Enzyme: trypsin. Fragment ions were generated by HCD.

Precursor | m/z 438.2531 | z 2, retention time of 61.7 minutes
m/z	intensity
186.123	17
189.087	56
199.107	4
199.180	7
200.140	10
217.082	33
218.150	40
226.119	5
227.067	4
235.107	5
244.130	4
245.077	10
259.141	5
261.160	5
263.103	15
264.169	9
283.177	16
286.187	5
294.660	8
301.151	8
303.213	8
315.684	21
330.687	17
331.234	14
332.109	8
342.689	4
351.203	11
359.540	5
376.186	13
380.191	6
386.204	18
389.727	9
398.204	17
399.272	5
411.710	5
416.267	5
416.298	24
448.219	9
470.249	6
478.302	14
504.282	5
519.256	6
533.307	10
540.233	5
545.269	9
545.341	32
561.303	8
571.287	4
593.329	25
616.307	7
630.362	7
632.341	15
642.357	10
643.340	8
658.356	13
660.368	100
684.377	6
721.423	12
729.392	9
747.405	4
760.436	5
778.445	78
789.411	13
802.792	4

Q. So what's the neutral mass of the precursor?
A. The neutral mass is 874.492 Da, from (m/z − 1.00728) × 2.

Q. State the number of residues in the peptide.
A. It has 8 residues.

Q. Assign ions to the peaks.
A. {"y2 +AK": 218.150, "y3 +L": 331.234, "y4 +F": 478.302, "y5 +D": 593.329, "y6 +K": 721.423, "y7 +G": 778.445, "y7^2": 389.727, "b3 +PGK": 283.177, "b4 +D": 398.204, "b5 +F": 545.269, "b6 +L": 658.356, "b7 +A": 729.392, "y2-H2O": 200.140, "y7-H2O": 760.436, "b4-H2O": 380.191, "a6": 630.362, "int(GKD)": 301.151, "int(DFL)": 376.186, "int(GKDF)": 448.219, "int(KDFL)": 504.282}

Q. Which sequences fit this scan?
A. PGKDFLAK (prob. 99%)

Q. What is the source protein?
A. TIGR01777 family protein (CT0131, Q8KG37), residues 144 to 151.